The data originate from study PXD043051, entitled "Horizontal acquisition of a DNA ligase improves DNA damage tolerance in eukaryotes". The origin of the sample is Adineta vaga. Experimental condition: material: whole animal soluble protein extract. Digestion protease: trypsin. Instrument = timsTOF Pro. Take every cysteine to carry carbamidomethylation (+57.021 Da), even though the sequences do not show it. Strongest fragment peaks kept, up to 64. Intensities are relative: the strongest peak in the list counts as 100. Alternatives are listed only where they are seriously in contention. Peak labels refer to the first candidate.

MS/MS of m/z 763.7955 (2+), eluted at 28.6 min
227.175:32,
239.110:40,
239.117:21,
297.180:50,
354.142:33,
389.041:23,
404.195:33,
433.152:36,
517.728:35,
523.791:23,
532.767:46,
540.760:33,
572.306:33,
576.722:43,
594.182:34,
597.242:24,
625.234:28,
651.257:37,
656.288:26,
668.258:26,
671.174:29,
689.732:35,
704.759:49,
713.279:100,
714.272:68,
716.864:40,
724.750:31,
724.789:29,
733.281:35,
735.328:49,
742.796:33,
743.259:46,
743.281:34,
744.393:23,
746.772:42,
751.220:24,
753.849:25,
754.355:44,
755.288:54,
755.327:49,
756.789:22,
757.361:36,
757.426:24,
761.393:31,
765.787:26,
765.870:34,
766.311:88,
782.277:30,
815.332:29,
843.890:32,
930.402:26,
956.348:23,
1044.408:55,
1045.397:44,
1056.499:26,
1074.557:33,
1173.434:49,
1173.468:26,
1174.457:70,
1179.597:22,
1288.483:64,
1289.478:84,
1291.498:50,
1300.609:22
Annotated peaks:
  239.117 b2
  354.142 b3
  433.152 y3-NH3
  597.242 y4
  668.258 b6
  704.759 y11-NH3(2+)
  713.279 y11(2+)
  755.288 precursor-NH3(2+)
  782.277 b7-NH3
  956.348 y7-NH3
  1044.408 y8
  1173.434 y9
  1288.483 y10
  1289.478 y10 iso1
Interpretation: THDEANMMFCDR
ID confidence: 0.99
Modified residues: only the fixed ones
Chemical formula: C60H91N19O22S3
Calculated monoisotopic mass: 1525.5748 Da
Intensity explained: 27%
Bond coverage: 6 of 11
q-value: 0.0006
Precursor neutral mass: 1525.576 Da